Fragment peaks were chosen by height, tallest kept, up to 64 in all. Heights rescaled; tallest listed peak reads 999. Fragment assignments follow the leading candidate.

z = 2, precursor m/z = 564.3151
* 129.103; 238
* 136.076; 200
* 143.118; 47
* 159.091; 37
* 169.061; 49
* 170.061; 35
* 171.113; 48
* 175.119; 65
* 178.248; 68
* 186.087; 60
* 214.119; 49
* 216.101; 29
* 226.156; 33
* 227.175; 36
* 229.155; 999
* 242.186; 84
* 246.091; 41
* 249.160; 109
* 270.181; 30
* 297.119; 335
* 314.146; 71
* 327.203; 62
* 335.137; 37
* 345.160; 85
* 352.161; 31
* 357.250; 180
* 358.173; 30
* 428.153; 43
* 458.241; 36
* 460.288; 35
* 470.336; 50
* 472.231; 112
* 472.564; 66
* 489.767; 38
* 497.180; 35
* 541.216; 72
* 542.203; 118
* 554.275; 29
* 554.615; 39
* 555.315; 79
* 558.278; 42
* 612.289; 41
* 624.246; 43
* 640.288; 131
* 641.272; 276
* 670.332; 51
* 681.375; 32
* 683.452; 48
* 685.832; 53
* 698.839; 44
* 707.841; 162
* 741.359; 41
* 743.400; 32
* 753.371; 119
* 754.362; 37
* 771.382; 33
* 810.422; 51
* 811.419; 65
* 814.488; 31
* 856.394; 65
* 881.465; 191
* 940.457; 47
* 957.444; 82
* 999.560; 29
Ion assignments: [(229.16, "y2"), (357.25, "y3"), (470.34, "y4"), (683.45, "y6"), (814.49, "y7"), (999.56, "y9"), (186.09, "b2"), (314.15, "b3"), (771.38, "b7"), (169.06, "b2-NH3"), (297.12, "b3-NH3"), (541.22, "b5-H2O"), (542.20, "b5-NH3"), (640.29, "b6-H2O"), (641.27, "b6-NH3"), (753.37, "b7-H2O"), (754.36, "b7-NH3"), (881.47, "b8-H2O"), (489.77, "b9-H2O 2+"), (555.32, "precursor-H2O 2+"), (214.12, "int. NV"), (226.16, "int. KP"), (242.19, "int. LK"), (246.09, "int. MN"), (327.20, "int. NVL"), (345.16, "int. MNV"), (458.24, "int. MNVL")]
Candidate peptides:
1) QGQMNVLKPL	0.99
Modifications: none | Formula: C49H86N14O14S | Mass error: -1.1 ppm | Bond coverage: 7 of 9 | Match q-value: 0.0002 | Source protein: D-xylose-binding periplasmic protein (Moth_2022, Q2RGX1) | Position in protein: 189-198 | Observed mass: 1126.616 Da

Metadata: Derived from Moorella thermoacetica ATCC 39073. Proteins were proteolysed with trypsin. Spectra were recorded on Orbitrap Fusion Lumos using HCD fragmentation.